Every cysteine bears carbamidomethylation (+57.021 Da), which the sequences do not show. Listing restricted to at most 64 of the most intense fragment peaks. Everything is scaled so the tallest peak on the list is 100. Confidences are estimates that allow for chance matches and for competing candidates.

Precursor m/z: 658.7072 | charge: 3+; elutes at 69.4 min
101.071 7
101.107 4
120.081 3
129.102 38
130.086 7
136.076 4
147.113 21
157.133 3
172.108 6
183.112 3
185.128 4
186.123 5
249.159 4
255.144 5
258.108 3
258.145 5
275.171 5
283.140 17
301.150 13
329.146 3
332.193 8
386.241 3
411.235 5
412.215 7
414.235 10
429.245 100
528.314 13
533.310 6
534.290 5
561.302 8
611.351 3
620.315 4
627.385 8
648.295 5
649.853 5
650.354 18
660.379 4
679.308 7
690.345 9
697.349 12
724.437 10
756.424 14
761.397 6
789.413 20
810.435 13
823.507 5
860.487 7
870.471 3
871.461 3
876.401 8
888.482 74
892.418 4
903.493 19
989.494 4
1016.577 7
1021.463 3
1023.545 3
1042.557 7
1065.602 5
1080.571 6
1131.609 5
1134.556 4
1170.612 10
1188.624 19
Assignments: 147.11 y1 +K, 534.29 y5, 697.35 y6 +Y, 810.44 y7 +L, 1023.55 y10 +GGV, 1080.57 y11 +G, 611.35 b6, 724.44 b7 +I, 823.51 b8 +V, 1065.60 b12, 533.31 b12^2, 129.10 y1-H2O, 130.09 y1-NH3, 429.25 y4-H2O, 101.07 imm. Q, 101.11 imm. K, 136.08 imm. Y
Peptide: ASQKPVIVAGGGVLYSQATK
Estimated confidence: almost certain, 99%
Mods: none
Formula: C88H148N24O27
Precursor mass error: +2.6 ppm
Bonds covered: 10 of 19
Precursor neutral mass: 1973.100 Da
Order not shown by the fragments: A1-V6, S16-T19
Probable second peptide in the scan: KGDLFEVVPGQK, charge 2, m/z 658.86; its peaks: 186.12 b2, 275.17 y2, 301.15 b3, 332.19 y3, 414.24 b4, 528.31 y5, 561.30 b5, 627.39 y6, 690.35 b6, 756.42 y7, 789.41 b7, 888.48 b8, 903.49 y8, 1016.58 y9, 1042.56 b10, 1131.61 y10, 1170.61 b11, 1188.62 y11

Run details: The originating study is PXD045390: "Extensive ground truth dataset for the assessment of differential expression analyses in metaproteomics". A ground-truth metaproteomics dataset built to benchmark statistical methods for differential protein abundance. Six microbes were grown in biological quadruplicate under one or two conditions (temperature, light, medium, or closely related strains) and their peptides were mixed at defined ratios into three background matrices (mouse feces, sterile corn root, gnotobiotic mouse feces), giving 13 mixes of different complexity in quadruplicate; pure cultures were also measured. The digesting enzyme was trypsin. Instrument used: Orbitrap Exploris 480. Fragmentation used: HCD.